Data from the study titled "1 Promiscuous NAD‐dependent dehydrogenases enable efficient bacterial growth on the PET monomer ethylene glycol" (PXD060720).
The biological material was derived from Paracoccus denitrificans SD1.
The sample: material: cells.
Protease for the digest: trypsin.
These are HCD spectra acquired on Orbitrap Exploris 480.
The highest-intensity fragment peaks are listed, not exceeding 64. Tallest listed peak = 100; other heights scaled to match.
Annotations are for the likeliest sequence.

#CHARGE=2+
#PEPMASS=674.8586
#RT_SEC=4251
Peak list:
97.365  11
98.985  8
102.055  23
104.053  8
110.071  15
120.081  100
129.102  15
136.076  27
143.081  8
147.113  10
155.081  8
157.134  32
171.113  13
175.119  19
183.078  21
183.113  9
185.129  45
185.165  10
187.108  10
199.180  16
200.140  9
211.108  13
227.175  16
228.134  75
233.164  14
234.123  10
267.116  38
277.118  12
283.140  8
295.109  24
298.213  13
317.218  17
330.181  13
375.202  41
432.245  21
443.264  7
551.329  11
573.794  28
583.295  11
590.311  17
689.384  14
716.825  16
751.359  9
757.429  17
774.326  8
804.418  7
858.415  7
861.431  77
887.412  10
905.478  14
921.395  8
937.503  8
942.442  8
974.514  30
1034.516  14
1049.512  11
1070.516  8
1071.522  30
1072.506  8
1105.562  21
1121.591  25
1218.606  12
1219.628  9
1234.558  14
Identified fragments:
imm. F: 120.081
y1-H2O+: 129.102
y1+: 147.113
int(LG): 171.113
int(VS): 187.108
a2+: 200.140
b2-NH3+: 211.108
b2+: 228.134
y3+: 317.218
b3+: 375.202
y4+: 432.245
y6+: 590.311
y7+: 689.384
y8+: 804.418
y9+: 861.431
y10+: 974.514
y11+: 1121.591
y12-NH3+: 1218.606
Proposed peptide: LNFLGDVSAN[Deamidated]GLK, 99%
Modifications: deamidation on N10; Formula: C60H97N15O20; Calculated mass: 1347.7034 Da; Error: -0.6 ppm; Explained intensity: 42%; Backbone bonds with an ion: 9 of 12; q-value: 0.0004; Protein: Malonyl-CoA decarboxylase (Pden_1720, A1B2S3); Residues: 400-412; Species: Paracoccus denitrificans; Measured neutral mass: 1347.703 Da; Stretches of unproven order: L1-N2, S8-A9, G11-L12